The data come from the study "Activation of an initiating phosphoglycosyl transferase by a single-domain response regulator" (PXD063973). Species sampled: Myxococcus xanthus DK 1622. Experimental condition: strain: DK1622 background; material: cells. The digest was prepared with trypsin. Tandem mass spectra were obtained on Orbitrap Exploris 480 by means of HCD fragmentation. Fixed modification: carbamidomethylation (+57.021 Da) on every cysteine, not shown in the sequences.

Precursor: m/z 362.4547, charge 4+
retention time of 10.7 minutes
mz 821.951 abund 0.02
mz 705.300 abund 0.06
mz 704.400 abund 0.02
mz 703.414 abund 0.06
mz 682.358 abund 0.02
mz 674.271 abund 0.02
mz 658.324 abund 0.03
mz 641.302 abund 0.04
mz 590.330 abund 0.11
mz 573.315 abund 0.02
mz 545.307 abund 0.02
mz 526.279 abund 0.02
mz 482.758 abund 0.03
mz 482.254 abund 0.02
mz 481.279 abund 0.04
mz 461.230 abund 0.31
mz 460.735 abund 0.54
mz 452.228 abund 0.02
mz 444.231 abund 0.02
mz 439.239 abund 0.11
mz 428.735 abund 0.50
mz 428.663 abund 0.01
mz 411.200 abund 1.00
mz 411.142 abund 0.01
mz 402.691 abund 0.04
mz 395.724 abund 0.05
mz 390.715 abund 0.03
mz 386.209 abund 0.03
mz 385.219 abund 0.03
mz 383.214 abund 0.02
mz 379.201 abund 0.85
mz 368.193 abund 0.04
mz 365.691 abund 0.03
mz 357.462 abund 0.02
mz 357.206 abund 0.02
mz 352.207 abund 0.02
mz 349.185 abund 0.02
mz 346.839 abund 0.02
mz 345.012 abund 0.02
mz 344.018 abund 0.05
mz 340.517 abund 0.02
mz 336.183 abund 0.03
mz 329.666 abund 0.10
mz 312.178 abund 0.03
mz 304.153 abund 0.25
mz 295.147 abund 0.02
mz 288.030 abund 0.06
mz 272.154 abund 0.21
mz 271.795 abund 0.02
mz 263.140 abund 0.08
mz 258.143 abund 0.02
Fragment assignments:
ion	m/z
y5	590.330
y6	703.414
y6++	352.207
y7++	395.724
y8++	439.239
b2	258.143
b3	386.209
b3-H2O	368.193
b4-H2O	481.279
b4-NH3	482.254
Sequence: EKQIASSIESAKR
Est. probability: 90%
Theoretical neutral mass: 1445.7838 Da; Mass error: +4.1 ppm; Share of listed intensity explained: 9%; Backbone bonds with an ion: 6 of 12; Protein match: ATP synthase subunit b (atpF, Q1DF98); Taxon: Myxococcus xanthus; Measured neutral mass: 1445.790 Da